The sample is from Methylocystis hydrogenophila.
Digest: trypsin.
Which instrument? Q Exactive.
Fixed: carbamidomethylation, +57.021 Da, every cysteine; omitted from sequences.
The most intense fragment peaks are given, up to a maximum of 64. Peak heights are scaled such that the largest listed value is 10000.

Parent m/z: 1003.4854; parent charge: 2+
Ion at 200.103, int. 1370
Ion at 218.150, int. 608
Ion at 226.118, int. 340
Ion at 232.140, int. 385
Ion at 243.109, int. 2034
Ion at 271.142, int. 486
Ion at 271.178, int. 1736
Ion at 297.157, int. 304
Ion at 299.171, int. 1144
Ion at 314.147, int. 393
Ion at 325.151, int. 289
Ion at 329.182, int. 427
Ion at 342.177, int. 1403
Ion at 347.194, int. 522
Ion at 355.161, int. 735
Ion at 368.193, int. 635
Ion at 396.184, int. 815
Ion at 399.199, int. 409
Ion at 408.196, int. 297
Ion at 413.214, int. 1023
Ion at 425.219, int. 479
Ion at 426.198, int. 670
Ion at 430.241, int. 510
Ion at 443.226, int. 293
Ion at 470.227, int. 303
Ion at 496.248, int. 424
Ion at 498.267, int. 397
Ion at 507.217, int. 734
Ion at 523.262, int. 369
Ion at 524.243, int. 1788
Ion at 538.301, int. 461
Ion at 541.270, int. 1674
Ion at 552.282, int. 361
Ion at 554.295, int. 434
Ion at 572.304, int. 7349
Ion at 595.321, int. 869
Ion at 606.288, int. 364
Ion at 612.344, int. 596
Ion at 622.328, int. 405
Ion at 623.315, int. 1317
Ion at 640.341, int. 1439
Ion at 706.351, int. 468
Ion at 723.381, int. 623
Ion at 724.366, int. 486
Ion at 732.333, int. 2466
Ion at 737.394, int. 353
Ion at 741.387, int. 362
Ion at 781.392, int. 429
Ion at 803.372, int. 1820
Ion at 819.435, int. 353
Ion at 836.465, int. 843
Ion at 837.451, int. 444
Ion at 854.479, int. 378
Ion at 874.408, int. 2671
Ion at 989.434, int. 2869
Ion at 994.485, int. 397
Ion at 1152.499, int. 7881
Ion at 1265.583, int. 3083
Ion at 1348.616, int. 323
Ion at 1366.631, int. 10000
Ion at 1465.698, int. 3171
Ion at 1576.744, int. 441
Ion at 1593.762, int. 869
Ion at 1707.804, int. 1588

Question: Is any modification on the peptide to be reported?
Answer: No, there is none to report.

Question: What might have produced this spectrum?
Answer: AAGVNQVTIYDAACPQEAK - firm, 99%

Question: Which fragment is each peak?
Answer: 200.103 (b3) | 218.150 (y2) | 226.118 (internal PQ) | 243.109 (internal NQ) | 271.142 (internal GVN) | 271.178 (a4) | 299.171 (b4) | 329.182 (y3-H2O) | 342.177 (internal VNQ) | 347.194 (y3) | 355.161 (internal PQE) | 396.184 (b5-NH3) | 399.199 (internal GVNQ) | 413.214 (b5) | 426.198 (internal PQEA) | 443.226 (internal NQVT) | 523.262 (b6-H2O) | 524.243 (b6-NH3) | 541.270 (b6) | 554.295 (y5-H2O) | 572.304 (y5) | 612.344 (a7) | 622.328 (b7-H2O) | 623.315 (b7-NH3) | 640.341 (b7) | 723.381 (b8-H2O) | 724.366 (b8-NH3) | 732.333 (y6) | 741.387 (b8) | 803.372 (y7) | 836.465 (b9-H2O) | 837.451 (b9-NH3) | 854.479 (b9) | 874.408 (y8) | 989.434 (y9) | 994.485 (precursor-H2O++) | 1152.499 (y10) | 1265.583 (y11) | 1348.616 (y12-H2O) | 1366.631 (y12) | 1465.698 (y13) | 1576.744 (y14-NH3) | 1593.762 (y14) | 1707.804 (y15)

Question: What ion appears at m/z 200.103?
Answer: You are looking at b3 at m/z 200.103, which corresponds to the first 3 residues (AAG), charge 1+.